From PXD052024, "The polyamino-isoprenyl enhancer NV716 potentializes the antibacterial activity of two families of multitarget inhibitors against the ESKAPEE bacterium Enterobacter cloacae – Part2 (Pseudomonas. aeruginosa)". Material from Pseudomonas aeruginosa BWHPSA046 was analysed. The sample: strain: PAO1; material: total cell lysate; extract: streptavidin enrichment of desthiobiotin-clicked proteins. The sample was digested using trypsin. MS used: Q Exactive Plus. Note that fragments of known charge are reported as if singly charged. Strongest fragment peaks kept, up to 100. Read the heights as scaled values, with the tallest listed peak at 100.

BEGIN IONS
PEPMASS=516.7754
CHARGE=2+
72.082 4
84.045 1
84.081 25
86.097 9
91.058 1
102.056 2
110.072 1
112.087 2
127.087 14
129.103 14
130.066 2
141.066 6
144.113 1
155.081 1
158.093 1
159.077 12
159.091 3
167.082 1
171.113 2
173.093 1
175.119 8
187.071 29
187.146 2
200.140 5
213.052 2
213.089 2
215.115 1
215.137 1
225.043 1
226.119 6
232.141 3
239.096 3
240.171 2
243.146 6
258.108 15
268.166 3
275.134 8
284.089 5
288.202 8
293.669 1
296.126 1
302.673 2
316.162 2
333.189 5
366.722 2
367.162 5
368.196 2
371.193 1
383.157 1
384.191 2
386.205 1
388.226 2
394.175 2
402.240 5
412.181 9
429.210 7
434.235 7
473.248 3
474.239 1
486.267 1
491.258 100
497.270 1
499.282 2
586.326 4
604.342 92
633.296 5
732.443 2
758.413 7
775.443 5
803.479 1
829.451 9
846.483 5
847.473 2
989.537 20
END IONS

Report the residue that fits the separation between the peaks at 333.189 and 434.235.
The match is threonine (T): gap 101.046, residue mass 101.048.

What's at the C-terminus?
Arginine, i.e. R.

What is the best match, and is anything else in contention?
1. GEAK[Carbamyl]IGTTGR, 0.90

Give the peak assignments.
491.258 y5+, 604.342 y6+, 187.071 b2+, 258.108 b3+, 159.077 a2+, 829.451 y8-NH3+, 412.181 b4-NH3+, 86.097 immonium L/I, 175.119 y1+, 758.413 y7-NH3+, 434.235 y4+, 429.210 b4+, 243.146 AK[Carbamyl] internal, 775.443 y7+, 846.483 y8+, 333.189 y3+, 586.326 y6-H2O+, 232.141 y2+, 473.248 y5-H2O+, 388.226 y7++, 102.056 immonium E, 302.673 y6++, 171.113 IG internal, 112.087 immonium R-NH3, 316.162 y3-NH3+, 293.669 y6-H2O++, 158.093 y1-NH3+, 215.115 y2-NH3+, 84.045 immonium E-H2O

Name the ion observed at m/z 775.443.
The signal at m/z 775.443 corresponds to y7+, namely the last 7 residues (KIGTTGR), charge 1+.